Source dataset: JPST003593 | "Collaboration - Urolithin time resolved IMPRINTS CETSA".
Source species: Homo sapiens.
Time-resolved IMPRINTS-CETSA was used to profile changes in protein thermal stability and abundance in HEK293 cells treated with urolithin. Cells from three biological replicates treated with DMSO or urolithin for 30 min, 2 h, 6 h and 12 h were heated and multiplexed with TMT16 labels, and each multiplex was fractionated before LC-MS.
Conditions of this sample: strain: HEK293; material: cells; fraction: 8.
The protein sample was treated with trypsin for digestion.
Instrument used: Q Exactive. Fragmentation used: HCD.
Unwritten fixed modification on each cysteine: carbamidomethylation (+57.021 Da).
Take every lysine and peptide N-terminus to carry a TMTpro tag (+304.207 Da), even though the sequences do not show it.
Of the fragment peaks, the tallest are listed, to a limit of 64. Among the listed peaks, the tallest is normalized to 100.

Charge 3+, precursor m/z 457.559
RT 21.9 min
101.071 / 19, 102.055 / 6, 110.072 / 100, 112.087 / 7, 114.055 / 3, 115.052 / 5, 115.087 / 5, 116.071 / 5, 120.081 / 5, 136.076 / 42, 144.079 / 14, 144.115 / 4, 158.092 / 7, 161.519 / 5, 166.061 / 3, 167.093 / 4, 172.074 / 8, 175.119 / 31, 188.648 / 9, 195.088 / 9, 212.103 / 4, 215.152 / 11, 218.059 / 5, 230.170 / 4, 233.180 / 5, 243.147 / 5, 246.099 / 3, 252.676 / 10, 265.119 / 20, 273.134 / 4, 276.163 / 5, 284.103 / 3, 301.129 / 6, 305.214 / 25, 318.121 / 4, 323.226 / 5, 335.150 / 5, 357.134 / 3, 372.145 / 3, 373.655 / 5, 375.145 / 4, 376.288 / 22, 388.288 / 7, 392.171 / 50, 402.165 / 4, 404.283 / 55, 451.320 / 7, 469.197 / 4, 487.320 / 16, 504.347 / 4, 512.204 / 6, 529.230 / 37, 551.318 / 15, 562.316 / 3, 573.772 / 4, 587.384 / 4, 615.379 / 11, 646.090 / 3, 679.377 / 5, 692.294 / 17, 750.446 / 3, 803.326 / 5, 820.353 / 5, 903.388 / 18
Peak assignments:
ion	m/z
y1 +R	175.119
y2 +C	335.150
y3 +G	392.171
y4 +H	529.230
y4^2	265.119
y5 +Y	692.294
y6 +Q	820.353
b1 +V	404.283
b2 +M(ox)	551.318
b3 +Q	679.377
y1-NH3	158.092
y2-NH3	318.121
y3-NH3	375.145
y4-NH3	512.204
y6-NH3	803.326
y6-NH3^2	402.165
y7-CH4SO	903.388
b2-CH4SO	487.320
b3-CH4SO	615.379
a1	376.288
internal HG-CO	167.093
internal HG	195.088
internal GC	218.059
internal YH-CO	273.134
internal YH	301.129
imm(Q)	101.071
imm(H)	110.072
imm(R-NH3)	112.087
imm(Y)	136.076
intact tag	305.214
Leading candidate: VM(ox)QYHGCR [near certain]
Modified residues: oxidation on M2; Calculated mass: 1369.6556 Da; Intensity explained: 76%; Cleavages seen: 7 of 7; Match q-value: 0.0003; Species: Homo sapiens; Stretches of unproven order: none